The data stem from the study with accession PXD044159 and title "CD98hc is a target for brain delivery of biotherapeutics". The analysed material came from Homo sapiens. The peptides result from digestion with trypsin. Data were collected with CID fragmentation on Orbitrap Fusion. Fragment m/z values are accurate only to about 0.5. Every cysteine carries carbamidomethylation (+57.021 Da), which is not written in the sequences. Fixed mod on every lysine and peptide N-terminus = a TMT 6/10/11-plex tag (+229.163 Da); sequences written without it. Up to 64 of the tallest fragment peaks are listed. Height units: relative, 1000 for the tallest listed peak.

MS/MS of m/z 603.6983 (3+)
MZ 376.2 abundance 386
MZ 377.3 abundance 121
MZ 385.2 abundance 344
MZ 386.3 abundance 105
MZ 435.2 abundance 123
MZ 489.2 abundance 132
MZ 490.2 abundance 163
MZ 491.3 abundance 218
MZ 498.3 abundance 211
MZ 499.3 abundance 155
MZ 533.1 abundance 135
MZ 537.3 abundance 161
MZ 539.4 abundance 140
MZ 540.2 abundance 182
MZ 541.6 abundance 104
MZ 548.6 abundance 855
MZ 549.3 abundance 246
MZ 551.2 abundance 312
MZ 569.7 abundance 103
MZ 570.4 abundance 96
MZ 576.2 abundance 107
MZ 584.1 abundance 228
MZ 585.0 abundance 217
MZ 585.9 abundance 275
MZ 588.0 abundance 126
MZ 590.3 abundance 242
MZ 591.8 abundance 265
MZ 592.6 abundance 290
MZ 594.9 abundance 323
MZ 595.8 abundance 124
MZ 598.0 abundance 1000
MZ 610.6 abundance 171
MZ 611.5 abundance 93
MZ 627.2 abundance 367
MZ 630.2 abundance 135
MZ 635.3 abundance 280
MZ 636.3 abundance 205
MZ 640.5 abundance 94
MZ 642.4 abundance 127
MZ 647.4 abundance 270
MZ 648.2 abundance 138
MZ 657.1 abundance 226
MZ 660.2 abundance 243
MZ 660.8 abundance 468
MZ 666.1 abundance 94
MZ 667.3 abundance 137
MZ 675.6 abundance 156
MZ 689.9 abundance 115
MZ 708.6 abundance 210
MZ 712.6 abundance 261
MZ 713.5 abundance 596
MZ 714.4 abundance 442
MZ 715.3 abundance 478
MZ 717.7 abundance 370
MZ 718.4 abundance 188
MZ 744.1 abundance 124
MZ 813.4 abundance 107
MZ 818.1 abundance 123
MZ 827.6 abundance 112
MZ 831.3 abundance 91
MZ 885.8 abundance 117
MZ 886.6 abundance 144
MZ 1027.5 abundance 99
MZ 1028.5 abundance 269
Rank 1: LNLLQGQVSELPLR
Est. probability: 90%
Lower-ranked matches: none
PTMs: only the fixed ones; Monoisotopic mass: 1808.0723 Da; Mass error: +0.4 ppm; Explained intensity: 23%; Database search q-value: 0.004
Fragment ions:
ion	m/z
precursor-H2O+++	598.0
b8++	548.6
y5	627.2
y3	385.2
b9++	591.8
y4	498.3
b13++	818.1
y7	813.4
y3 M+1	386.3